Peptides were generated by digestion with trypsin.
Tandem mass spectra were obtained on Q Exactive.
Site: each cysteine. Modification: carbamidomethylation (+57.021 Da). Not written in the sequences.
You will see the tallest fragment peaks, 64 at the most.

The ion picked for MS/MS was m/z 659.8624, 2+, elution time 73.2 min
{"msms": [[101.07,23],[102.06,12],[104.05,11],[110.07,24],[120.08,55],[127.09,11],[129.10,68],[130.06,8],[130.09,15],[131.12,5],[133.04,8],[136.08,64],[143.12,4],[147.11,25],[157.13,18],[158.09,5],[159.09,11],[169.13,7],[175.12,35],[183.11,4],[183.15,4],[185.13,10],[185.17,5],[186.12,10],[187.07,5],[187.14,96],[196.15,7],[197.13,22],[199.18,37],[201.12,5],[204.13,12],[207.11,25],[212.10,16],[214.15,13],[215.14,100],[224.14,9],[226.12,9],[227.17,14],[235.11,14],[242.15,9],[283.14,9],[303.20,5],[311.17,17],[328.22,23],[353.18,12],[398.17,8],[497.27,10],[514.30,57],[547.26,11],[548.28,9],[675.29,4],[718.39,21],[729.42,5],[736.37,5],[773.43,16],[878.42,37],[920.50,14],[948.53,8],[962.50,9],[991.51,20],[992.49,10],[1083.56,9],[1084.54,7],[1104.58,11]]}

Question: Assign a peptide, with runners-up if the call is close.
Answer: TLLICGFPNVGK - secure, 99%

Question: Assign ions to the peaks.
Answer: 120.08 Imm-F, 129.10 y1-18, 130.09 y1-17, 133.04 Imm-C(cam), 147.11 y1, 186.12 y2-18, 187.14 a2, 197.13 b2-18, 199.18 internal LL-28, 204.13 y2, 212.10 internal PN, 215.14 b2, 227.17 internal LL, 303.20 y3, 311.17 internal PNV, 328.22 b3, 497.27 y5-17, 514.30 y5, 718.39 y7, 878.42 y8, 991.51 y9, 1104.58 y10

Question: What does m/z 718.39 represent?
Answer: m/z 718.39: y7, the last 7 residues (GFPNVGK), charge 1+.

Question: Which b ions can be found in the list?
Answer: b2 and b3.

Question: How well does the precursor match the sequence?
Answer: Against the calculated m/z of 659.8630, the error is -0.9 ppm.

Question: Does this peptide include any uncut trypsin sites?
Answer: No missed sites.